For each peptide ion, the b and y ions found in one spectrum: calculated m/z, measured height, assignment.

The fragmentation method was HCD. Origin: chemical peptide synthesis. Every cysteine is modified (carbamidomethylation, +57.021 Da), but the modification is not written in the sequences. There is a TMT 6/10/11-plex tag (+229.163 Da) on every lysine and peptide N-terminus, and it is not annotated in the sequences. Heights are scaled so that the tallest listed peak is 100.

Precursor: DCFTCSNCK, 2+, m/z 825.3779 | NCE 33
<peaks>
1) 345.197 = 97 = b1+
2) 376.276 = 73 = y1+
3) 505.228 = 63 = b2+
4) 536.306 = 36 = y2+
5) 650.349 = 30 = y3+
6) 652.296 = 85 = b3+
7) 737.381 = 70 = y4+
8) 753.344 = 35 = b4+
9) 897.412 = 84 = y5+
10) 913.375 = 34 = b5+
11) 998.460 = 77 = y6+
12) 1114.449 = 25 = b7+
13) 1305.559 = 100 = y8+
</peaks>

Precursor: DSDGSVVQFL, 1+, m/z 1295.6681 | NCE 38
<peaks>
1) 132.102 = 2 = y1+
2) 279.170 = 2 = y2+
3) 345.197 = 27 = b1+
4) 432.229 = 12 = b2+
5) 547.256 = 74 = b3+
6) 604.278 = 22 = b4+
7) 691.310 = 100 = b5+
8) 790.378 = 54 = b6+
9) 889.446 = 30 = b7+
10) 1017.505 = 14 = b8+
11) 1164.573 = 2 = b9+
</peaks>

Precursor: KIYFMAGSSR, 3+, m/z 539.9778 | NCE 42
<peaks>
1) 175.119 = 100 = y1+
2) 262.151 = 6 = y2+
3) 294.218 = 61 = b1++
4) 350.760 = 34 = b2++
5) 406.204 = 13 = y4+
6) 432.291 = 63 = b3++
7) 477.242 = 23 = y5+
8) 505.826 = 51 = b4++
9) 571.346 = 32 = b5++
10) 587.428 = 15 = b1+
11) 606.864 = 23 = b6++
12) 608.282 = 20 = y6+
13) 635.375 = 15 = b7++
14) 722.407 = 7 = b9++
15) 755.350 = 22 = y7+
16) 918.414 = 21 = y8+
17) 1031.498 = 15 = y9+
</peaks>

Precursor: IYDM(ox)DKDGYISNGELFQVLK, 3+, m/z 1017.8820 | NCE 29
<peaks>
1) 343.254 = 70 = b1+
2) 376.276 = 100 = y1+
3) 489.360 = 99 = y2+
4) 506.318 = 12 = b2+
5) 588.428 = 64 = y3+
6) 620.836 = 6 = b6++
7) 621.345 = 77 = b3+
8) 678.349 = 54 = b7++
9) 716.487 = 55 = y4+
10) 788.392 = 24 = b9++
11) 844.934 = 29 = b10++
12) 863.555 = 60 = y5+
13) 883.407 = 25 = b5+
14) 888.450 = 8 = b11++
15) 945.471 = 12 = b12++
16) 973.982 = 6 = b13++
17) 976.639 = 35 = y6+
18) 1038.503 = 26 = b14++
19) 1085.120 = 40 = y15++
20) 1095.045 = 21 = b15++
21) 1105.682 = 9 = y7+
22) 1162.703 = 38 = y8+
23) 1168.580 = 10 = b16++
24) 1216.151 = 7 = y17++
25) 1232.609 = 12 = b17++
26) 1276.746 = 16 = y9+
27) 1282.143 = 11 = b18++
28) 1355.692 = 22 = b7+
29) 1363.778 = 38 = y10+
30) 1412.713 = 12 = b8+
31) 1476.862 = 9 = y11+
32) 1696.947 = 22 = y13+
</peaks>